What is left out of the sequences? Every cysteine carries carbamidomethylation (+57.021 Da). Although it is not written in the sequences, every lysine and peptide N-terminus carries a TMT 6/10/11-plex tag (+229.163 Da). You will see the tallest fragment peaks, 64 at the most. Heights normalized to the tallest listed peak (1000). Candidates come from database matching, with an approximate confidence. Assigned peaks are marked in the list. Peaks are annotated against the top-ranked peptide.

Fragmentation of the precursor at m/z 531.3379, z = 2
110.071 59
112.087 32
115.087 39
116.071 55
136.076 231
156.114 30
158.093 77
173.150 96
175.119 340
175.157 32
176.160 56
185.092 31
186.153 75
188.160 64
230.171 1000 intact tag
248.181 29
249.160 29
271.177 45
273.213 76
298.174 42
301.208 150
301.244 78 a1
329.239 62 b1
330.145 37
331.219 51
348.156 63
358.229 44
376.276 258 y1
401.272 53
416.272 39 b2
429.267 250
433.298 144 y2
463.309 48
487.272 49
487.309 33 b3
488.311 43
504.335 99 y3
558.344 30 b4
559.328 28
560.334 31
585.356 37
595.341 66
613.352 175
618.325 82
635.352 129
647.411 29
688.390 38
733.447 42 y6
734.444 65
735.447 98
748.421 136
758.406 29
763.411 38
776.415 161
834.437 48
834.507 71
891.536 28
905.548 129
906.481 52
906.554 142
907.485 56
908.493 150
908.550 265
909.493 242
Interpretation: VSAAAGK - strong
Mods: only the fixed ones
Formula: C41[13C]8H86N10[15N]2O13
Calculated monoisotopic mass: 1060.6646 Da
Intensity explained: 28%
Backbone bonds with an ion: 6 of 6
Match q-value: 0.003
Source protein: Small ribosomal subunit protein uS17A (RPS11A, P0CX47)
Location: 142-148
Taxon: Saccharomyces cerevisiae

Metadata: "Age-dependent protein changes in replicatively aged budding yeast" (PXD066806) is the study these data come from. Organism: Saccharomyces cerevisiae. Nuclei isolated with a kit, bead-beaten in urea buffer, reduced, alkylated, methanol/chloroform precipitated, trypsin digested, C18 desalted, TMT labelled and pooled; nano C18 LC, 2 h gradient, Q Exactive HF-X, HCD MS2. The sample: strain: BY4743 (diploid); material: isolated nuclei. Digestion enzyme: trypsin.